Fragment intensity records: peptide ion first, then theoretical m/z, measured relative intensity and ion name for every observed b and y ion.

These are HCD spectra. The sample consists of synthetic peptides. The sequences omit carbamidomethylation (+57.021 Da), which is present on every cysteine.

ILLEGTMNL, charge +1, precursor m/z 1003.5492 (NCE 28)
227.1754[100] [b2] 246.1448[47] [y2] 340.2595[61] [b3] 377.1853[31] [y3] 469.3021[53] [b4]
478.2330[9] [y4] 526.3235[19] [b5] 535.2545[34] [y5] 664.2971[56] [y6] 758.4117[40] [b7]
777.3811[57] [y7] 872.4546[46] [b8] 890.4652[12] [y8]

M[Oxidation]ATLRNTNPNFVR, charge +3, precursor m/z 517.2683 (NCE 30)
175.1190[19] [y1] 219.0798[25] [b2] 274.1874[5] [y2] 316.6794[58] [y5^2] 320.1275[3] [b3]
352.1814[5] [b6^2] 402.7053[7] [b7^2] 421.2558[17] [y3] 459.7267[5] [b8^2] 535.2987[26] [y4]
559.2967[11] [y9^2] 589.3126[2] [b5] 615.8387[30] [y10^2] 632.3515[100] [y5] 666.3625[84] [y11^2]
701.8811[43] [y12^2] 703.3556[5] [b6] 746.3944[7] [y6] 804.4033[7] [b7] 847.4421[2] [y7]
918.4462[17] [b8]

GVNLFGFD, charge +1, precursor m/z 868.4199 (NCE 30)
157.0972[12] [b2] 271.1401[100] [b3] 281.1132[14] [y2] 338.1347[4] [y3] 384.2242[31] [b4]
485.2031[11] [y4] 531.2925[7] [b5] 588.3140[4] [b6] 598.2871[4] [y5] 735.3824[5] [b7]

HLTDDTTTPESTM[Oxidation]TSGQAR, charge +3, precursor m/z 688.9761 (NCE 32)
246.1561[10] [y2] 251.1503[46] [b2] 383.6793[10] [y7^2] 431.2361[29] [y4] 434.2031[35] [y8^2]
467.2249[13] [b4] 518.2681[42] [y5] 582.2518[35] [b5] 590.7668[100] [y11^2] 619.3158[72] [y6]
683.2995[21] [b6] 766.3512[68] [y7] 784.3472[14] [b7] 867.3989[66] [y8] 885.3948[59] [b8]
954.4309[35] [y9] 1111.4902[9] [b10] 1180.5262[36] [y11]